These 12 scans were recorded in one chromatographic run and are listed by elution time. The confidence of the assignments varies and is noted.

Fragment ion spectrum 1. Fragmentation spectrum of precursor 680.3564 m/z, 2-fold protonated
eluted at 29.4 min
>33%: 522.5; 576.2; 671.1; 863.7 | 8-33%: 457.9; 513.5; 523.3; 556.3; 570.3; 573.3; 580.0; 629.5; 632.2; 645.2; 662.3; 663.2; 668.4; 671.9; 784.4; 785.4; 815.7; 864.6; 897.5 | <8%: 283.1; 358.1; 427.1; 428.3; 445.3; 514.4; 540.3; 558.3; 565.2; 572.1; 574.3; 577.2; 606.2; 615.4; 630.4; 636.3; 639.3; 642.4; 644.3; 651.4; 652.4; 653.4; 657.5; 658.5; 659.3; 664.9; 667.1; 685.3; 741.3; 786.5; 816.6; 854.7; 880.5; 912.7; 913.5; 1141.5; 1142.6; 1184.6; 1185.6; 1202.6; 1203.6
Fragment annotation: 457.9 = y7^2, 513.5 = y8-18^2, 522.5 = y8^2, 540.3 = b5-18, 556.3 = y4-17, 558.3 = b5, 573.3 = y4, 574.3 = y4+i, 580.0 = y9^2, 636.3 = y10^2, 639.3 = b6-18, 657.5 = b6, 671.1 = parent-18^2, 685.3 = y5-17, 784.4 = y6-17, 785.4 = y6-17+i, 897.5 = y7-17 or b8-17, 1141.5 = y9-17, 1142.6 = y9-17+i, 1184.6 = b10, 1185.6 = b10+i
First choice: SLDELVEQNRR via the M+1 peak, probability 99%

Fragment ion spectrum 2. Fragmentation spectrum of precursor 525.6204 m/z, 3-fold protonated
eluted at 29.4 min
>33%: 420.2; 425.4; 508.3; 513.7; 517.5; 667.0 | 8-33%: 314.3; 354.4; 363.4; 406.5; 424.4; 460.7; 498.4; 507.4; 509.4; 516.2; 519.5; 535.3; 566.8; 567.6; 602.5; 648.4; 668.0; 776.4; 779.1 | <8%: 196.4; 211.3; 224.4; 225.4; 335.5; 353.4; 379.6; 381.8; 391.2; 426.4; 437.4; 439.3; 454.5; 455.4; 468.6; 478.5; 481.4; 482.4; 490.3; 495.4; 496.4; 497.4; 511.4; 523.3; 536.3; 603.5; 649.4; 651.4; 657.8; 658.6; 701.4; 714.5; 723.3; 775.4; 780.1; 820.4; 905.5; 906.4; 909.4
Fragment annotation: 508.3 = y9-18^2, 517.5 = y9^2, 519.5 = parent-18^3, 523.3 = b5-18, 535.3 = y5, 536.3 = y5+i, 566.8 = y10^2, 602.5 = y11^2, 648.4 = y6, 649.4 = y6+i, 651.4 = b6-18, 667.0 = y12^2, 776.4 = y7, 905.5 = y8, 906.4 = y8+i
First choice: QLEAVKEQLEATSK via the M+1 peak, probability 99%

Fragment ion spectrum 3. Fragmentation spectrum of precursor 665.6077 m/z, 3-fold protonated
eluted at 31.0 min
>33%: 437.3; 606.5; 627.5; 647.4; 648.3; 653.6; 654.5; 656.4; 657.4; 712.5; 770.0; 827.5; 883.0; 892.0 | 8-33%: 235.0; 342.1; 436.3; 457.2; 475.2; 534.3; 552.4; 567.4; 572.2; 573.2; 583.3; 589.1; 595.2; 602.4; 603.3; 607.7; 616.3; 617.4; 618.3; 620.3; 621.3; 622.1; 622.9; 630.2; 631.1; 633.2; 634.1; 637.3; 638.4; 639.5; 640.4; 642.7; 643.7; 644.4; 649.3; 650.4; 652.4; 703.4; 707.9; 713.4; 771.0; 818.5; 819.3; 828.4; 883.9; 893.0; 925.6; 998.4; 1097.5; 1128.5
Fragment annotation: 342.1 = b3, 457.2 = b4, 475.2 = y7^2 or y11^3, 572.2 = b5, 573.2 = b5+i, 595.2 = y14^3, 606.5 = y9^2, 627.5 = y15^3, 712.5 = y11^2, 770.0 = y12^2, 827.5 = y13^2, 892.0 = y14^2
First choice: DPEDDPDYVDDKFC[+57.0215]HK, probability 90%

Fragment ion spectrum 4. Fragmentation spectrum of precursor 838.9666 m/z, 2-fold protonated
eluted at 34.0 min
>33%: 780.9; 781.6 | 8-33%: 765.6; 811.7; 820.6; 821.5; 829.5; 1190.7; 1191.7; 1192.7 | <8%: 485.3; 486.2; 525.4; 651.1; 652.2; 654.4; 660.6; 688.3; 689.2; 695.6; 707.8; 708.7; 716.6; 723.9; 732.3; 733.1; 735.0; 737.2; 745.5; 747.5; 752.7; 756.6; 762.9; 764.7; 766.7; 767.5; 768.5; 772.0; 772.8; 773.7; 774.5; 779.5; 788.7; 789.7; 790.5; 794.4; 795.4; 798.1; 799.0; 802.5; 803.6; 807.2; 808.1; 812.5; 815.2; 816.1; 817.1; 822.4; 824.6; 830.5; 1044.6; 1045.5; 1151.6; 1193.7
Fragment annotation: 485.3 = b5, 486.2 = b5+i, 767.5 = y6, 780.9 = y14^2, 1190.7 = y10
First choice: DPSGKPINVLEQHIK via the M+2 peak, probability 95%

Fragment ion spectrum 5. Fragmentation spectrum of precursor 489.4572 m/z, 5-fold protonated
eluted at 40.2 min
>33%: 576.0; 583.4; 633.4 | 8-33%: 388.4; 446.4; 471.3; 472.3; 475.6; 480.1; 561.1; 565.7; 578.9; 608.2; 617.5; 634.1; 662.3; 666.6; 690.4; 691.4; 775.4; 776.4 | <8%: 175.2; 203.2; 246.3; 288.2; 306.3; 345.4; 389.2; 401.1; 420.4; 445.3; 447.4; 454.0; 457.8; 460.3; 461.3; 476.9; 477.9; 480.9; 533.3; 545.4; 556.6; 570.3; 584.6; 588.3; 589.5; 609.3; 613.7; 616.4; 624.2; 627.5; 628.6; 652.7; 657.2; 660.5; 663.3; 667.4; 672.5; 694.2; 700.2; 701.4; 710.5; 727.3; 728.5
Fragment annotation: 246.3 = y2, 446.4 = y4, 447.4 = y4+i, 545.4 = y5, 616.4 = y6, 617.5 = y11^2, 633.4 = b16^3, 662.3 = b11^2, 666.6 = b17^3
First choice: LAEIMKEHWANDKEMAVTVVK via the M+1 peak, probability 99%

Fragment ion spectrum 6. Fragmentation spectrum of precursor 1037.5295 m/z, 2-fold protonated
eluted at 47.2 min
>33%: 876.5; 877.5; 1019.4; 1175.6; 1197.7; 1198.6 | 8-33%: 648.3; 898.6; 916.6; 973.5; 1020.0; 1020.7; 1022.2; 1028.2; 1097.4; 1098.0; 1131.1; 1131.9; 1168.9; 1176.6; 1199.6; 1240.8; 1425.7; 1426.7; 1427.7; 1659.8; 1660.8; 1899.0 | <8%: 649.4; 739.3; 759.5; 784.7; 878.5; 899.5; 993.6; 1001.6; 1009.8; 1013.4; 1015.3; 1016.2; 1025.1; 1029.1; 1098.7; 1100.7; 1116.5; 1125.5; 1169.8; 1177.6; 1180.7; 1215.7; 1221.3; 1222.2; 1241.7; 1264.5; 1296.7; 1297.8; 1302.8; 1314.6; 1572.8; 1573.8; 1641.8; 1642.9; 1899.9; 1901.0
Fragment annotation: 648.3 = y6, 649.4 = y6+i, 759.5 = y7-18, 876.5 = y8, 877.5 = y8+i, 898.6 = b8, 899.5 = b8+i, 916.6 = y17^2, 973.5 = y9-18, 1028.2 = parent-18^2, 1175.6 = y11, 1176.6 = y11+i, 1180.7 = b11-17, 1197.7 = b11, 1198.6 = b11+i, 1296.7 = b12, 1297.8 = b12+i, 1314.6 = y12-17, 1425.7 = b13, 1572.8 = b14, 1573.8 = b14+i, 1641.8 = b15-18, 1659.8 = b15, 1660.8 = b15+i, 1899.0 = b18, 1899.9 = b18+i
First choice: LQGSGWLRPSDVEFSPAAR via the M+1 peak, probability 99%

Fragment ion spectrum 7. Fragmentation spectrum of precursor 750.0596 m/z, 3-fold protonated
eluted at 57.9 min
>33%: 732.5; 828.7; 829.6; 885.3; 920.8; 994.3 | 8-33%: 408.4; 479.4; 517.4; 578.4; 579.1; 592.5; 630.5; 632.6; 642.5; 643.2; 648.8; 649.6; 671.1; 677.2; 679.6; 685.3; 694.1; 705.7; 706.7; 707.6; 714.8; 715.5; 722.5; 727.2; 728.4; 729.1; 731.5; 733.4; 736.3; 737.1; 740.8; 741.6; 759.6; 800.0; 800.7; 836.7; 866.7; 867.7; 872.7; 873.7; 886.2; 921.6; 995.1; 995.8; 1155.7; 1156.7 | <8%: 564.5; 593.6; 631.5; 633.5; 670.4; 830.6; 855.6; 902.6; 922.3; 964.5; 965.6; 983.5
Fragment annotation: 408.4 = b3, 479.4 = b4, 564.5 = a5, 578.4 = y9^2, 592.5 = b5, 593.6 = b5+i, 630.5 = y5, 642.5 = y10^2, 679.6 = b11-18^2, 741.6 = y6-18, 759.6 = y6, 800.0 = y12^2, 828.7 = y13^2, 855.6 = y7-17, 872.7 = y7, 885.3 = y14^2, 920.8 = y15^2, 964.5 = b8, 994.3 = y16^2, 1155.7 = y9, 1156.7 = y9+i
First choice: M[+15.9949]LFALGWEKPWIEQIVDR via the M+1 peak, probability 99%

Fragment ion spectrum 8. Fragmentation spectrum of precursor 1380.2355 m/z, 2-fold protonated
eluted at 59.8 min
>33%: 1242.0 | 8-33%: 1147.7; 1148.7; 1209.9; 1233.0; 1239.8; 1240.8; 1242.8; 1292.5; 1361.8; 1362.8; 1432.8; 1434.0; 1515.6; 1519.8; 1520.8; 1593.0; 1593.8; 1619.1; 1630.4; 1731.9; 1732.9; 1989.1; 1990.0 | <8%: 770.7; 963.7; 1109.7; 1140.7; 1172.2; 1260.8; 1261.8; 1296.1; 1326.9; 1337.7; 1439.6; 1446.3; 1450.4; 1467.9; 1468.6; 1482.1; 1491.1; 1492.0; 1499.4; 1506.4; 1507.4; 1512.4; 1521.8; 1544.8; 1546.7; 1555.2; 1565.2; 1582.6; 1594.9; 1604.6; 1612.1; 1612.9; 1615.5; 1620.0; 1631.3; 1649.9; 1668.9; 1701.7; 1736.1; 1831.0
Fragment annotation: 1140.7 = b10, 1147.7 = y10, 1148.7 = y10+i, 1239.8 = b11, 1242.0 = y23^2, 1260.8 = y11, 1261.8 = y11+i, 1326.9 = b12, 1361.8 = y12, 1362.8 = y12+i, 1432.8 = y13, 1434.0 = y13+i, 1519.8 = y14, 1520.8 = y14+i, 1619.1 = y15, 1620.0 = y15+i, 1731.9 = y16, 1732.9 = y16+i, 1831.0 = y17
First choice: YLPPETQVVLVSATLPAEVLEM[+15.9949]TNK via the M+1 peak, probability 90%

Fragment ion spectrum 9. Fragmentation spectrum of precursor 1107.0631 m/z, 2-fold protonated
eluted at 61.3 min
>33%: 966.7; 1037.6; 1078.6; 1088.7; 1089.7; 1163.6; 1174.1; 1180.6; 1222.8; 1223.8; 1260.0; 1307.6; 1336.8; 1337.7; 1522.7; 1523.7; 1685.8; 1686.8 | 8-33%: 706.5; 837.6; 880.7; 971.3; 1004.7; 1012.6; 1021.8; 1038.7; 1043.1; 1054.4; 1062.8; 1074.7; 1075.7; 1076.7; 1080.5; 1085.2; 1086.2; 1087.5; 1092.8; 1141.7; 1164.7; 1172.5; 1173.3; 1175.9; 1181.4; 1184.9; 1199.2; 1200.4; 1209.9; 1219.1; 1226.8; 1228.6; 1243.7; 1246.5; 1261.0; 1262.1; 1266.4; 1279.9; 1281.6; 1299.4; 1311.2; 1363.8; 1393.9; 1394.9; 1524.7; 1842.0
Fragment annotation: 706.5 = y6, 837.6 = y7, 966.7 = y8, 971.3 = y17^2, 1021.8 = y18^2, 1037.6 = y9, 1175.9 = b11, 1222.8 = y11, 1223.8 = y11+i, 1228.6 = b12-18, 1246.5 = b12, 1336.8 = y12, 1337.7 = y12+i, 1522.7 = y13, 1523.7 = y13+i, 1685.8 = y14, 1686.8 = y14+i, 1842.0 = y16
First choice: GLTVGVYWNNAAEMFVDVVK via the M+1 peak, probability 99%

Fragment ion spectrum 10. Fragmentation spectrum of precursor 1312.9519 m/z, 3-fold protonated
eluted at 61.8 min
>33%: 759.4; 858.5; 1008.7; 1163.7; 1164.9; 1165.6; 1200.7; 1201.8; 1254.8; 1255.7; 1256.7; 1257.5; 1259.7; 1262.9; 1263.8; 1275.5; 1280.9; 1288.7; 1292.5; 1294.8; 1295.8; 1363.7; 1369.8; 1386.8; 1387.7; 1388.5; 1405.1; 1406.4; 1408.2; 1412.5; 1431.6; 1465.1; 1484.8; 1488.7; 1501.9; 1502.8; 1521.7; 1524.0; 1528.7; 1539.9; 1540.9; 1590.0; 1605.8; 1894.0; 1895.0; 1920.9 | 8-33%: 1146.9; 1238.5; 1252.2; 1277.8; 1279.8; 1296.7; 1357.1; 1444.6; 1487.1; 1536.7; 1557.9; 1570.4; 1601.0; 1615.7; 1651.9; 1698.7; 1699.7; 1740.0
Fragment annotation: 759.4 = y7, 858.5 = y8, 1008.7 = y19^2, 1200.7 = y11, 1201.8 = y11+i, 1275.5 = b23^2, 1386.8 = y13, 1387.7 = y25^2, 1444.6 = y26^2, 1501.9 = y14, 1502.8 = y14+i, 1536.7 = y28^2, 1539.9 = b28^2, 1601.0 = y15, 1920.9 = b17
First choice: ENGLTDSFNAIQNEC[+57.0215]QVSLNTVDSVDNLVADINNGR via the M+1 peak, probability 75%; EN[+0.9840]GLTDSFNAIQNEC[+57.0215]QVSLNTVDSVDNLVADINNGR, probability 10%
Deamidation and a 13C precursor both add about 1 Da.

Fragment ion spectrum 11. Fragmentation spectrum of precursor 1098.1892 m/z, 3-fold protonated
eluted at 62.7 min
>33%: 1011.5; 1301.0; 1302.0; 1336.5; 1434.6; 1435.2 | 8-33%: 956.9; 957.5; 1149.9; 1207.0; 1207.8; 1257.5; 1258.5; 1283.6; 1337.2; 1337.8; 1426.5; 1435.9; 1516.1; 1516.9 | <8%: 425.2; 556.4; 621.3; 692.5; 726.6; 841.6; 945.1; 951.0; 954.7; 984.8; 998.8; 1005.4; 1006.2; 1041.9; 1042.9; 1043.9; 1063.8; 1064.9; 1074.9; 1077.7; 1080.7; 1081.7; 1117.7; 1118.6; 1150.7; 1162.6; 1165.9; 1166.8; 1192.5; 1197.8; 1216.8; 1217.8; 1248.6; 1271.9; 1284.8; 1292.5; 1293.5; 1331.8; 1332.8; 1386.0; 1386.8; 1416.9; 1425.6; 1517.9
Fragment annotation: 425.2 = b3, 556.4 = y4, 621.3 = b5, 692.5 = b6, 726.6 = y6, 841.6 = y7, 954.7 = y8, 956.9 = y25^3, 984.8 = y16^2, 1117.7 = y9, 1118.6 = y9+i, 1149.9 = y19^2, 1192.5 = b11-17, 1207.0 = y20^2, 1216.8 = y10, 1257.5 = y21^2, 1283.6 = b22^2, 1301.0 = y22^2, 1331.8 = y11, 1332.8 = y11+i, 1336.5 = y23^2, 1434.6 = y25^2, 1516.1 = y26^2
First choice: TC[+57.0215]YPVASTNSQDFYNLVDVYLDAVFHPR via the M+1 peak, probability 45%; TC[+57.0215]YPVASTNSQDFYN[+0.9840]LVDVYLDAVFHPR, probability 20%; TC[+57.0215]YPVASTN[+0.9840]SQDFYNLVDVYLDAVFHPR, probability 15%; TC[+57.0215]YPVASTNSQ[+0.9840]DFYNLVDVYLDAVFHPR, probability 15%
Deamidation and a 13C precursor both add about 1 Da.

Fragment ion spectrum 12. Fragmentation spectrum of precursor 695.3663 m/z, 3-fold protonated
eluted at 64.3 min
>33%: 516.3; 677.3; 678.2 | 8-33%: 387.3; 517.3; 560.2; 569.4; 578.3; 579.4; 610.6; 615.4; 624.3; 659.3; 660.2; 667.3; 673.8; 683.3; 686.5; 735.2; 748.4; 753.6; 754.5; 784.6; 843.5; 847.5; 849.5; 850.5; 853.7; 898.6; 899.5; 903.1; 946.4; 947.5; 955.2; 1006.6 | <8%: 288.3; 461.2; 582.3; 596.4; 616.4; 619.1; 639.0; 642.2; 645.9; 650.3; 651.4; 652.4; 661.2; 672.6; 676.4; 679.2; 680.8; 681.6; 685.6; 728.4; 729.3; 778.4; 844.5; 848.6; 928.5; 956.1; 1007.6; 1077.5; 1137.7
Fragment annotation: 288.3 = y2, 387.3 = y3, 516.3 = y4, 517.3 = y4+i, 560.2 = b5-18, 569.4 = y9^2, 578.3 = b5, 615.4 = y5, 616.4 = y5+i, 619.1 = y10^2, 728.4 = y6, 735.2 = b13^2, 748.4 = a7, 753.6 = y13^2, 784.6 = b14^2, 843.5 = y7, 847.5 = b8, 853.7 = y15^2, 898.6 = b16^2, 903.1 = y16^2, 928.5 = b9-18, 946.4 = b9, 947.5 = b9+i, 955.2 = b17^2, 1006.6 = y8, 1007.6 = y8+i, 1077.5 = b10, 1137.7 = y9
First choice: YDVSLPTAVMYDLVEVLR via the M+1 peak, probability 99%

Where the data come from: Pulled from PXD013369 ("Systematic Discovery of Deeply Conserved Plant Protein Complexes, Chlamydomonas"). Sample source (organism): Chlamydomonas reinhardtii. Recorded for this sample: run type: fraction series; material: whole cells; fraction: 50. Digestion of the proteins employed trypsin. Fragmentation by CID. The fragment scans are low resolution (about ±0.5 m/z).